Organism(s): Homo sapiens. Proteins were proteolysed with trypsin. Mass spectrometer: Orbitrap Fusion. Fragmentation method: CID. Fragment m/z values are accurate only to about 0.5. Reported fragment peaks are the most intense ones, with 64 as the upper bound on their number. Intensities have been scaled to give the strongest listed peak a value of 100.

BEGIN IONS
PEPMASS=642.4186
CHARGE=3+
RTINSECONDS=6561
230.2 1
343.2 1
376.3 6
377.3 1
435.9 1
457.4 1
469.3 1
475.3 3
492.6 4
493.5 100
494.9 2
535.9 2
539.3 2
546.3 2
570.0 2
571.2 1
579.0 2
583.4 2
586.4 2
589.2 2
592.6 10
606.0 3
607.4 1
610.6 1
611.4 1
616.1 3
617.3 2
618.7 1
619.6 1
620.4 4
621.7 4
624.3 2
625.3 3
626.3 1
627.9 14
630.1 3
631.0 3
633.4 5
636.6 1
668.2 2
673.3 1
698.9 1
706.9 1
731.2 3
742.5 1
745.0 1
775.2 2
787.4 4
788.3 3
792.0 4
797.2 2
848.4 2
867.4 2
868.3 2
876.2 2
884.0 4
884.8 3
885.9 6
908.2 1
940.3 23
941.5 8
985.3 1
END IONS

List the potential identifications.
[+229.1629]-IGLK[+229.1629]DPTVPAVK[+229.1629] (prob. 99%)

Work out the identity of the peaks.
y1 at 376.3, y2 at 475.3, y7 at 940.3, y11++ at 792.0, b5++ at 493.5, b7++ at 592.6, y4-H2O at 625.3, y1 isotope at 377.3, y4-H2O isotope at 626.3, y7 isotope at 941.5

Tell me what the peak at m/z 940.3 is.
The peak at m/z 940.3 belongs to y7, i.e. the last 7 residues (PTVPAVK), charge 1+.